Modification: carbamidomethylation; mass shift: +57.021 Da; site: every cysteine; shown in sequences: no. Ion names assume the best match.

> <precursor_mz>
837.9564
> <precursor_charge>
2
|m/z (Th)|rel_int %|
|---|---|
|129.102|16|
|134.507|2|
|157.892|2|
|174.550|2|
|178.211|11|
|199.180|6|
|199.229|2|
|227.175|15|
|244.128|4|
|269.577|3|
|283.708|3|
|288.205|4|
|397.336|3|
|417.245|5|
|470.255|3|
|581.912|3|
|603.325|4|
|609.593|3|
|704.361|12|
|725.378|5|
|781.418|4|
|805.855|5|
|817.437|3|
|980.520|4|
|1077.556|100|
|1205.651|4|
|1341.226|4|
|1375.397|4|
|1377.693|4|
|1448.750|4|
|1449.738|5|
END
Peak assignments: y2 288.205, y3 417.245, y6 704.361, y7 817.437, y8 980.520, y9 1077.556, y10 1205.651, y10++ 603.325, y12 1377.693, y13 1448.750, y14++ 781.418, b2 227.175, b5 470.255, a2 199.180, DK internal 244.128
Best hit: ILAGDKPYITADELR
Match confidence: secure, 99%
PTMs: none
Elemental formula: C75H123N19O24
Calculated mass: 1673.8988 Da
Error: -0.4 ppm
Bond coverage: 10 of 14
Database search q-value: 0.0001
Neutral mass: 1673.898 Da

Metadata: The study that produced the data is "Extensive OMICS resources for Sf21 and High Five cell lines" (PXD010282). Organisms in this study: Spodoptera frugiperda and Trichoplusia ni. The sample: strain: High Five; material: cells; extract: tryptic peptides, high pH reversed-phase prefractionated; method: MaxQuant Andromeda peak list, HCD FTMS. Protein cleavage by trypsin. Peaks come from MaxQuant's processed lists, in which most multiply charged fragments are given as 1+.